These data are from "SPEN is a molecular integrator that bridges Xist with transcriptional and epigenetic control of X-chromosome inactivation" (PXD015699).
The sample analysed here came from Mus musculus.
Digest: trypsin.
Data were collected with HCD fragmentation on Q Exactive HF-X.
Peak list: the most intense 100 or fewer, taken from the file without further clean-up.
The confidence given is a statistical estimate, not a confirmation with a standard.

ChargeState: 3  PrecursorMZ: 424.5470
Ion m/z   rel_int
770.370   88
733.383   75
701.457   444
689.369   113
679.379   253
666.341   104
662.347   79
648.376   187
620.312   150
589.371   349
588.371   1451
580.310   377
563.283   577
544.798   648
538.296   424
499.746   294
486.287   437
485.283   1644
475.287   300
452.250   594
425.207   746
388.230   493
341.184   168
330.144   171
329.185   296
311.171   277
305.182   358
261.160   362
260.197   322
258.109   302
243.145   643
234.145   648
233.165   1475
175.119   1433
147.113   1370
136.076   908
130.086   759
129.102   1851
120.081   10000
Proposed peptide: STGEAFVQFASK [99%]
Mods: none
Theoretical neutral mass: 1270.6194 Da
Mass error: -0.2 ppm
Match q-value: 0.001
Source protein: Heterogeneous nuclear ribonucleoprotein H3 (Hnrnph3, D3Z3N4)
Position in protein: 56-67
Taxon: Mus musculus
Precursor neutral mass: 1270.619 Da
Fragment assignments:
imm F: 120.08
y1-18: 129.10
y1-17: 130.09
y1: 147.11
y2: 234.15
internal-GEA: 258.11
y3: 305.18
y4: 452.25
y5-17: 563.28
y5: 580.31
y6-17: 662.35
y6: 679.38